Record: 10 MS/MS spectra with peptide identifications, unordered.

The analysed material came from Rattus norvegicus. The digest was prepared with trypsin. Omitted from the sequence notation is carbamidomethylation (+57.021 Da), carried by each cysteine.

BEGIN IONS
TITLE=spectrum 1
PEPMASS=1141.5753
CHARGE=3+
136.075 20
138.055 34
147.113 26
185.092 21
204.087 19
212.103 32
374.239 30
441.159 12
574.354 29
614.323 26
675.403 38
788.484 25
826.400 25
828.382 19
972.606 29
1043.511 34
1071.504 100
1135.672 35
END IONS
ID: DTLQRPDSSAPNSGTAGMVETTAYALLTSLNLK
How sure: 90%
Could also be: none found
Calculated mass: 3421.7035 Da
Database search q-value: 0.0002
Order not fixed by the main ion series: D1-R5, P6-D7, S8-A10, P11-G17, M18-A23, A25-L26, S29-L30, N31-L32
Peaks accounted for: 1071.50 = b10, 675.40 = y6, 1135.67 = y10, 1043.51 = a10, 212.10 = int PN, 374.24 = y3, 574.35 = y5, 972.61 = y9, 147.11 = y1, 614.32 = b5, 788.48 = y7, 826.40 = b7, 136.08 = immonium Y, 828.38 = b17^2

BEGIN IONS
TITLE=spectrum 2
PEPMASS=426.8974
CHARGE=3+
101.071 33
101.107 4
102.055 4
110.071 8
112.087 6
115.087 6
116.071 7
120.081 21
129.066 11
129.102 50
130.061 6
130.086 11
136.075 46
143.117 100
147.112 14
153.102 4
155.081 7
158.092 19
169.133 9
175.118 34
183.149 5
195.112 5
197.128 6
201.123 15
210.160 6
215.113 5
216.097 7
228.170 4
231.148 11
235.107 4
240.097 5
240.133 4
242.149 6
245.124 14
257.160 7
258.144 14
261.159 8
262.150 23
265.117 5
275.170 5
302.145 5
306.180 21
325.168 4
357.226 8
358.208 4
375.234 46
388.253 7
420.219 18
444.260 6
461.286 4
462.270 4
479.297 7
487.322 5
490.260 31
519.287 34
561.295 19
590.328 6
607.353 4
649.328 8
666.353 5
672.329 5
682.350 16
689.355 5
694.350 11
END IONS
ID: KVFSQQADLSR
How sure: 99%
Could also be: none found
Calculated mass: 1277.6728 Da
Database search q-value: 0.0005
Order not fixed by the main ion series: K1-V2, D8-L9
Peaks accounted for: 375.23 = b3, 175.12 = y1, 101.07 = immonium Q, 490.26 = y4, 262.15 = y2, 120.08 = immonium F, 158.09 = y1-NH3, 561.30 = y5, 245.12 = y2-NH3, 357.23 = b3-H2O, 210.16 = b2-H2O, 112.09 = immonium R-NH3, 444.26 = b4-H2O, 590.33 = b5, 672.33 = y6-NH3, 689.36 = y6, 462.27 = b4, 358.21 = b3-NH3, 101.11 = a1, 228.17 = b2

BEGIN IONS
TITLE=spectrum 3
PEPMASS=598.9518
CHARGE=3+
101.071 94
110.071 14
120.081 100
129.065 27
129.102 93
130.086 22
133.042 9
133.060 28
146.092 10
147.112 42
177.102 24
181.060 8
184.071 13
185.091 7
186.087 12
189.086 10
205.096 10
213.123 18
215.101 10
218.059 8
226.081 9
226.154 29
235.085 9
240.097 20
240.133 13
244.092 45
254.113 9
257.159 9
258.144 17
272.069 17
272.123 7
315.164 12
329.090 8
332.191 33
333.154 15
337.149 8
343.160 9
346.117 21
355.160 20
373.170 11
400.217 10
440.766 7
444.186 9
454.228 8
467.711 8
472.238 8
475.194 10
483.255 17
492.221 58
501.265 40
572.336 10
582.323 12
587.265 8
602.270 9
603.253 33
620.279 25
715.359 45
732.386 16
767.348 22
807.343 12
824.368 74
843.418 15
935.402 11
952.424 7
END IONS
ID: KPSSTVDQQGFQCGQK
How sure: 99%
Could also be: none found
Calculated mass: 1793.8366 Da
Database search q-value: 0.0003
Order not fixed by the main ion series: K1-P2, V6-D7, G14-Q15
Peaks accounted for: 120.08 = immonium F, 101.07 = immonium Q, 129.10 = y1-H2O, 824.37 = y7, 492.22 = y4, 715.36 = b7, 244.09 = int DQ, 147.11 = y1, 501.27 = b5, 332.19 = y3, 603.25 = y5-NH3, 226.15 = b2, 620.28 = y5, 177.10 = int GF-CO, 130.09 = y1-NH3, 767.35 = y6, 346.12 = int QCG, 483.26 = b5-H2O, 258.14 = y2-NH3, 843.42 = b8, 333.15 = int QGF, 807.34 = y7-NH3, 315.16 = y3-NH3, 186.09 = int QG, 582.32 = b6-H2O, 373.17 = int PSST, 935.40 = y8-NH3, 189.09 = int ST, 215.10 = int VD, 475.19 = y4-NH3, 205.10 = int GF, 400.22 = b4, 343.16 = int VDQ, 133.04 = immonium C(cam), 254.11 = int PSS-H2O, 257.16 = y2-H2O, 587.27 = int PSSTVD, 218.06 = int CG, 472.24 = int PSSTV, 185.09 = int PS, 272.12 = int PSS, 952.42 = y8

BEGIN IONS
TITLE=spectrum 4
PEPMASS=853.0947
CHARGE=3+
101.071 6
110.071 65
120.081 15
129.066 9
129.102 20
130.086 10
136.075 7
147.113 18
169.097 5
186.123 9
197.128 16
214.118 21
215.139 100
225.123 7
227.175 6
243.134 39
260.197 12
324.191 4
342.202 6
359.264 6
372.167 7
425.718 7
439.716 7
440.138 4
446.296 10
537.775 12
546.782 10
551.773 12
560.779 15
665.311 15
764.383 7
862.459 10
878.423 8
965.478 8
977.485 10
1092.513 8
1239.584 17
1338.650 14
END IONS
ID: EIVNVGHSFHVVFDDSSNQSVLK
How sure: 99%
Could also be: none found
Calculated mass: 2556.2609 Da
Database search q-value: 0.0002
Order not fixed by the main ion series: E1-I2, N4-H10, S16-Q19
Peaks accounted for: 215.14 = a2, 110.07 = immonium H, 243.13 = b2, 214.12 = int VN, 129.10 = y1-H2O, 147.11 = y1, 1239.58 = y11, 120.08 = immonium F, 560.78 = b10^2, 1338.65 = y12, 260.20 = y2, 551.77 = b10-H2O^2, 130.09 = y1-NH3, 446.30 = y4, 862.46 = y8, 977.49 = y9, 186.12 = int VN-CO, 1092.51 = y10, 965.48 = b9-H2O, 225.12 = b2-H2O, 372.17 = int HSF, 342.20 = b3, 359.26 = y3, 101.07 = immonium Q, 324.19 = b3-H2O

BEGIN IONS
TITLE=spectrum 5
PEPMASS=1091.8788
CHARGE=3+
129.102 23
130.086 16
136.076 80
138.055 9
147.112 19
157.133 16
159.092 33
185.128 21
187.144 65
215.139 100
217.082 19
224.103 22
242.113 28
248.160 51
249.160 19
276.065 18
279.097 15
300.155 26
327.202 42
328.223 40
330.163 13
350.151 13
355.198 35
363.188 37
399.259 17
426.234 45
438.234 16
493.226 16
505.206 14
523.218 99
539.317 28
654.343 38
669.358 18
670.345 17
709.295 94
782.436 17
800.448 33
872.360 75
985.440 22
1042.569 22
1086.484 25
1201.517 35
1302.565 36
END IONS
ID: TLIASSNLLEPSGIAIDYLTDTLYWCDTK
How sure: 99%
Could also be: none found
Calculated mass: 3272.6163 Da
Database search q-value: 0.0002
Order not fixed by the main ion series: T1-L2, S5-L8, L9-E10, P11-L19
Peaks accounted for: 215.14 = b2, 523.22 = y4, 709.30 = y5, 136.08 = immonium Y, 872.36 = y6, 187.14 = a2, 248.16 = y2, 426.23 = int PSGIA, 328.22 = b3, 363.19 = y3, 1302.57 = y10, 355.20 = int PSGI, 1201.52 = y9, 800.45 = b8, 159.09 = immonium W, 242.11 = int PSG, 539.32 = int PSGIAI, 300.16 = int AID, 1086.48 = y8, 129.10 = y1-H2O, 224.10 = int PSG-H2O, 985.44 = y7, 1042.57 = b10, 185.13 = int IA, 147.11 = y1, 217.08 = int TD, 276.07 = int CD, 669.36 = b7-H2O, 670.35 = b7-NH3, 782.44 = b8-H2O, 399.26 = b4, 493.23 = y7^2, 130.09 = y1-NH3, 157.13 = int IA-CO, 279.10 = int DY, 505.21 = y4-H2O, 350.15 = int YW, 330.16 = int LTD

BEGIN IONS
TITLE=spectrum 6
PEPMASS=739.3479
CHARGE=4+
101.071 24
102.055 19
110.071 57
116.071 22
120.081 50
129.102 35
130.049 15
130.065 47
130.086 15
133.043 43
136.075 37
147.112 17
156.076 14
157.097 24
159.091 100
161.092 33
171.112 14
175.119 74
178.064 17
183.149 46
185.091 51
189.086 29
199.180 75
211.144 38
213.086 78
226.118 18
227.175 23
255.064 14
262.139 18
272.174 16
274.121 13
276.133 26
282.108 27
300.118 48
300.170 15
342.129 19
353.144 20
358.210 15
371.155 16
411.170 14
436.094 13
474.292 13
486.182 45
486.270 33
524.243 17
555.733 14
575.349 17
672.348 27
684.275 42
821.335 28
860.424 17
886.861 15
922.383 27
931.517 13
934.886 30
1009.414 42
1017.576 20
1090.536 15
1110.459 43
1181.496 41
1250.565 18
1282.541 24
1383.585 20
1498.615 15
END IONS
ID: TSPIFQWLIPDSADTTATSTHCAYDR
How sure: 99%
Could also be: none found
Calculated mass: 2953.3552 Da
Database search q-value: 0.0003
Order not fixed by the main ion series: T1-S2, P3-W7, P10-A13, A23-D25
Peaks accounted for: 159.09 = immonium W, 213.09 = int PD, 199.18 = int LI-CO, 175.12 = y1, 110.07 = immonium H, 185.09 = int SP, 120.08 = immonium F, 300.12 = int PDS, 183.15 = int PI-CO, 486.18 = int PDSAD, 1110.46 = y9, 133.04 = immonium C(cam), 684.28 = y5, 1009.41 = y8, 1181.50 = y10, 211.14 = int PI, 136.08 = immonium Y, 161.09 = a2, 486.27 = int PIFQ, 934.89 = y17^2, 189.09 = b2, 821.34 = y6, 282.11 = int PDS-H2O, 922.38 = y7, 672.35 = int PIFQW, 276.13 = int FQ, 1282.54 = y11, 101.07 = immonium Q, 157.10 = int SP-CO, 227.18 = int LI, 1383.59 = y12, 524.24 = y4, 860.42 = b7, 272.17 = int WL-CO, 371.16 = int PDSA, 1498.62 = y13, 358.21 = int PIF, 300.17 = int WL, 555.73 = y9^2, 411.17 = y6^2

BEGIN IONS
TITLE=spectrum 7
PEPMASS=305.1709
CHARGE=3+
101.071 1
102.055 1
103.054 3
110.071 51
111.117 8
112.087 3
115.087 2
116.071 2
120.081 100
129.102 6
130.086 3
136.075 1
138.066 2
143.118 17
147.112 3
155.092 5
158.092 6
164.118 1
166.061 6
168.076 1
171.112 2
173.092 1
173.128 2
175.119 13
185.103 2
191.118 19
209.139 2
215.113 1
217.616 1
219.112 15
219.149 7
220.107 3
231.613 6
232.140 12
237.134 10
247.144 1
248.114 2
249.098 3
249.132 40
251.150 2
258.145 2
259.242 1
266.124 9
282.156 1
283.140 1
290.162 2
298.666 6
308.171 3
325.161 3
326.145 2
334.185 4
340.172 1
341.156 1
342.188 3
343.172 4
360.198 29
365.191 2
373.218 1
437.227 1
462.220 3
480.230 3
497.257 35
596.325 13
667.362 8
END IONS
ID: VFAVHQGR
How sure: 99%
Could also be: none found
Calculated mass: 912.4930 Da
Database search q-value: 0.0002
Order not fixed by the main ion series: V1-F2
Peaks accounted for: 120.08 = immonium F, 110.07 = immonium H, 249.13 = y4^2, 497.26 = y4, 360.20 = y3, 191.12 = int FA-CO, 143.12 = int AV-CO, 219.11 = int FA, 596.33 = y5, 175.12 = y1, 232.14 = y2, 237.13 = int VH, 266.12 = int HQ, 667.36 = y6, 219.15 = a2, 298.67 = y5^2, 158.09 = y1-NH3, 343.17 = y3-NH3, 334.19 = y6^2, 308.17 = int AVH, 112.09 = immonium R-NH3, 342.19 = y3-H2O, 480.23 = y4-NH3, 209.14 = int VH-CO, 171.11 = int AV, 365.19 = int VHQ, 215.11 = y2-NH3, 101.07 = immonium Q, 247.14 = b2

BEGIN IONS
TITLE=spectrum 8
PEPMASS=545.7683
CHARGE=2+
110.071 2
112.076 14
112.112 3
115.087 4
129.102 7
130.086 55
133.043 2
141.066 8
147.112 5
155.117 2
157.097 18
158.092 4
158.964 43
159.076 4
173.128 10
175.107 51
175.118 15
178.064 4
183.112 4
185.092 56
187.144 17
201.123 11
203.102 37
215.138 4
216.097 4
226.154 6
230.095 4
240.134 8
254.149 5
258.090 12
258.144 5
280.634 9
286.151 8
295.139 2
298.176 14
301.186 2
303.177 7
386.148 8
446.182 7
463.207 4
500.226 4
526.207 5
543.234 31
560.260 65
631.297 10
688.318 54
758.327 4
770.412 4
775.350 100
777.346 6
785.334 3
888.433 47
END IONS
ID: TTLSGAPCQR
How sure: 99%
Could also be: none found
Calculated mass: 1089.5237 Da
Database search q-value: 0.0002
Order not fixed by the main ion series: none
Peaks accounted for: 775.35 = y7, 560.26 = y4, 185.09 = b2-H2O, 688.32 = y6, 175.11 = a2, 888.43 = y8, 203.10 = b2, 543.23 = y4-NH3, 187.14 = int TL-CO, 175.12 = y1, 298.18 = b3-H2O, 258.09 = int PC, 201.12 = int LS, 631.30 = y5, 173.13 = int LS-CO, 240.13 = int LSG-H2O, 286.15 = y2-NH3, 386.15 = int PCQ, 303.18 = y2, 446.18 = y3-NH3, 258.14 = int LSG, 158.09 = y1-NH3, 215.14 = int TL, 758.33 = y7-NH3, 216.10 = int SGA, 463.21 = y3, 183.11 = int LS-H2O, 230.10 = int PC-CO, 133.04 = immonium C(cam)

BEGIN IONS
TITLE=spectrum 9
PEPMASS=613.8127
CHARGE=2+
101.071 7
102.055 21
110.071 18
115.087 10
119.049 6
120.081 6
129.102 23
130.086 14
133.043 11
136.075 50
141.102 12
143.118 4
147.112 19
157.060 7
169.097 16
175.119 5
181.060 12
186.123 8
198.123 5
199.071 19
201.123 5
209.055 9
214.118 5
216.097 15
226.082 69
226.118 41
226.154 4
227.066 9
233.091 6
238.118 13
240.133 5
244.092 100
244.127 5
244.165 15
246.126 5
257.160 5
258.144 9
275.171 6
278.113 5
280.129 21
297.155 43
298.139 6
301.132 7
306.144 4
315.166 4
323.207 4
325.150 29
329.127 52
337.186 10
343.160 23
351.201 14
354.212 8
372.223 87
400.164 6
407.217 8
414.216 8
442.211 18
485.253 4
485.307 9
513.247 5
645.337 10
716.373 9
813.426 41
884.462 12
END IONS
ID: ENVAPACLPQK
How sure: 99%
Could also be: none found
Calculated mass: 1225.6125 Da
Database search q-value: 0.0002
Order not fixed by the main ion series: E1-N2
Peaks accounted for: 244.09 = b2, 372.22 = y3, 226.08 = b2-H2O, 329.13 = int PAC, 226.12 = int PQ, 813.43 = y7, 325.15 = b3-H2O, 343.16 = b3, 129.10 = y1-H2O, 102.06 = a1, 147.11 = y1, 442.21 = int PACL, 169.10 = int AP, 216.10 = a2, 130.09 = y1-NH3, 884.46 = y8, 141.10 = int AP-CO, 133.04 = immonium C(cam), 645.34 = y5, 227.07 = b2-NH3, 258.14 = y2-NH3, 485.31 = y4, 716.37 = y6, 354.21 = y3-H2O, 407.22 = y7^2, 186.12 = int NV-CO, 101.07 = immonium Q, 275.17 = y2, 400.16 = int APAC, 257.16 = y2-H2O, 198.12 = int PQ-CO, 240.13 = int APA, 214.12 = int NV, 315.17 = a3

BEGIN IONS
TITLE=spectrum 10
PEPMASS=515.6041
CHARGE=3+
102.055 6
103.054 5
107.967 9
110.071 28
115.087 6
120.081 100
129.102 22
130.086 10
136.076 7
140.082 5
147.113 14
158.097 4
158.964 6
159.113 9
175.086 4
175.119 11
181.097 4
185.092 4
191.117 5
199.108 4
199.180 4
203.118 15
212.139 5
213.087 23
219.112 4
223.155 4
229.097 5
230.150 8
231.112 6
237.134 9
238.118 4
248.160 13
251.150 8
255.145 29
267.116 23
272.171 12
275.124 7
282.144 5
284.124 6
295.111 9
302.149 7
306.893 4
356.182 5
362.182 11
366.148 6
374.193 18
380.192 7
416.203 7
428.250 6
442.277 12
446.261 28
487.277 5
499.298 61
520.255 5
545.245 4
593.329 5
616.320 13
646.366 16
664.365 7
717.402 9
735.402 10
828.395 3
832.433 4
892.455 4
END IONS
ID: VHHLEPDAFGGLPR
How sure: 99%
Could also be: none found
Calculated mass: 1543.7896 Da
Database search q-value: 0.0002
Order not fixed by the main ion series: V1-H2, G11-L12
Peaks accounted for: 120.08 = immonium F, 499.30 = y5, 255.15 = y2-NH3, 110.07 = immonium H, 213.09 = int PD, 374.19 = b3, 646.37 = y6, 616.32 = b5, 442.28 = y4, 272.17 = y2, 362.18 = int HLE-H2O, 175.12 = y1, 237.13 = b2, 717.40 = y7, 251.15 = int HL, 380.19 = int HLE, 275.12 = int HH, 102.06 = immonium E, 284.12 = int PDA, 356.18 = b3-H2O, 191.12 = int AF-CO, 487.28 = b4, 832.43 = y8, 223.16 = int HL-CO, 219.11 = int AF, 185.09 = int PD-CO, 828.40 = b7